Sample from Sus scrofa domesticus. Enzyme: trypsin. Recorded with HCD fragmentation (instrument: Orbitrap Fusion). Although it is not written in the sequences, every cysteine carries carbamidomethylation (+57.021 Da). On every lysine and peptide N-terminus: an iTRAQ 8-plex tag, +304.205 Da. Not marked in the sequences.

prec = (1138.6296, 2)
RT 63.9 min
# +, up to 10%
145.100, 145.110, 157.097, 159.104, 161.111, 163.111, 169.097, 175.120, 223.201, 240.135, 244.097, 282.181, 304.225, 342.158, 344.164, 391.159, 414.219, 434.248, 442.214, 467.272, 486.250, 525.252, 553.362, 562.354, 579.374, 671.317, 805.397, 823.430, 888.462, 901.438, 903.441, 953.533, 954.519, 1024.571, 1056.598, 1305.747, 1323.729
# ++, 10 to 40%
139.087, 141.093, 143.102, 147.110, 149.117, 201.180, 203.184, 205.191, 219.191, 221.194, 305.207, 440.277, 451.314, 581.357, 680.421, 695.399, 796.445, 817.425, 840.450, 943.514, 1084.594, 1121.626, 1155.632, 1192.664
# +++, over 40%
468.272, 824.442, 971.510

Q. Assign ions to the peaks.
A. 451.31: y1 +K, 579.37: y2 +Q, 680.42: y3 +T, 840.45: y4 +C, 953.53: y5 +L, 1024.57: y6 +A, 1121.63: y7 +P, 1192.66: y8 +A, 1305.75: y9 +L, 468.27: b1 +Y, 581.36: b2 +I, 695.40: b3 +N, 824.44: b4 +E, 971.51: b5 +F, 1084.59: b6 +L, 1155.63: b7 +A, 1323.73: b9 +PA, 562.35: y2-NH3, 823.43: y4-NH3, 440.28: a1, 553.36: a2, 796.45: a4, 943.51: a5, 1056.60: a6, 169.10: internal-AP, 240.14: internal-APA, 282.18: internal-LAP, 391.16: internal-NEF, 671.32: internal-PALCTQ

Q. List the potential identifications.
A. YINEFLAPALCTQK (0.99)

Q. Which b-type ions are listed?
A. b1, b2, b3, b4, b5, b6, b7 and b9.

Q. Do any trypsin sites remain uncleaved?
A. There are none.

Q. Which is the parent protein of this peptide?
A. phosphopyruvate hydratase (A0A4X1W8R1), residues 223 to 236.